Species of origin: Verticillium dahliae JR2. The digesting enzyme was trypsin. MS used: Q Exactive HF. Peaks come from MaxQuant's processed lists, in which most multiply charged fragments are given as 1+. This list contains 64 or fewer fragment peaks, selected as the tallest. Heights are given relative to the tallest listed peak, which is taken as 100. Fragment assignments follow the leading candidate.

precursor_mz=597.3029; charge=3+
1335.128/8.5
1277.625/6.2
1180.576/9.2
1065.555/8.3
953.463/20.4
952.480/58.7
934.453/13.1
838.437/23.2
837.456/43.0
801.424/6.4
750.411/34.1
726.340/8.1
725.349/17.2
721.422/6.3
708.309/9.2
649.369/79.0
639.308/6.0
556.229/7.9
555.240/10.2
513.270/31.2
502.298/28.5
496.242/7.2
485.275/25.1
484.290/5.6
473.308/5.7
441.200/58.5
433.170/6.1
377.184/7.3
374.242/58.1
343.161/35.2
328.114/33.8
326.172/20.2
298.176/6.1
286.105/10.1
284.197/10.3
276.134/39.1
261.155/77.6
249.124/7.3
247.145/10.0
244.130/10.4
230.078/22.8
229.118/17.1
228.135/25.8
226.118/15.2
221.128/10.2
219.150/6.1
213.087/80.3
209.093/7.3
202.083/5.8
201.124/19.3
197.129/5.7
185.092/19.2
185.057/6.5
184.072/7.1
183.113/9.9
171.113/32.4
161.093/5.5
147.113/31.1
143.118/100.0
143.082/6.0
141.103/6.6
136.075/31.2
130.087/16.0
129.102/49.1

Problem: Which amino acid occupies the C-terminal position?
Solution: K = lysine.

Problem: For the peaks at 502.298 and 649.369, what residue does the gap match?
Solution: Gap of 147.071 observed, consistent with residue mass 147.068 for phenylalanine (F).

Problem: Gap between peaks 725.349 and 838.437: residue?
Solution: They sit 113.088 apart, and that matches leucine or isoleucine (L/I) (residue mass 113.084).

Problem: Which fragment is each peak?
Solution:
m/z 147.113: y1 +K
m/z 261.155: y2 +N
m/z 374.242: y3 +I
m/z 502.298: y4 +Q
m/z 649.369: y5 +F
m/z 750.411: y6 +T
m/z 837.456: y7 +S
m/z 952.480: y8 +D
m/z 1065.555: y9 +I
m/z 1180.576: y10 +D
m/z 1277.625: y11 +P
m/z 171.113: b2 +GL
m/z 284.197: b3 +I
m/z 513.270: b5 +ND
m/z 725.349: b7 +PD
m/z 838.437: b8 +I
m/z 953.463: b9 +D
m/z 129.102: y1-H2O
m/z 130.087: y1-NH3
m/z 244.130: y2-NH3
m/z 484.290: y4-H2O
m/z 485.275: y4-NH3
m/z 934.453: y8-H2O
m/z 496.242: b5-NH3
m/z 708.309: b7-NH3
m/z 143.118: a2
m/z 185.092: internal DP-CO
m/z 201.124: internal DI-CO
m/z 202.083: internal ND-CO
m/z 213.087: internal DP
m/z 221.128: internal TF-CO
m/z 228.135: internal IN
m/z 229.118: internal DI
m/z 230.078: internal ND
m/z 249.124: internal TF
m/z 276.134: internal FQ
m/z 326.172: internal PDI
m/z 328.114: internal DPD
m/z 343.161: internal IND
m/z 377.184: internal TFQ
m/z 441.200: internal DPDI

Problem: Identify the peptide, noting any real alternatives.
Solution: GLINDPDIDSTFQINK
Estimated confidence: secure, 99%

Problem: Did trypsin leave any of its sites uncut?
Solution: Count: 0.